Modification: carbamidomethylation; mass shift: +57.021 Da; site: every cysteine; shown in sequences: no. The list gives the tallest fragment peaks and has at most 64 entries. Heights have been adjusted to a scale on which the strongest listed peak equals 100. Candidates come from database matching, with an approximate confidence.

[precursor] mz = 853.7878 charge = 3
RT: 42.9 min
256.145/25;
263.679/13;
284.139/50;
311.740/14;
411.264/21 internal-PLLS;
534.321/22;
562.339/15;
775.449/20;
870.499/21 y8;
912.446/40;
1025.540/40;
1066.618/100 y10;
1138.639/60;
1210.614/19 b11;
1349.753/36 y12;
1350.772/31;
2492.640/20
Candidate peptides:
- SVVWNDPDLAIPWPVSEPLLSPK, 0.60
- another sequence or form, 0.40
Neutral mass: 2558.342 Da

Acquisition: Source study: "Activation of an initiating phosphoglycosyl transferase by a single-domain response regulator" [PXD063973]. Organism: Myxococcus xanthus DK 1622. Sample conditions: strain: DK1622 background; material: cells. Digestion of the proteins employed trypsin. Instrument and fragmentation method: Orbitrap Exploris 480, HCD.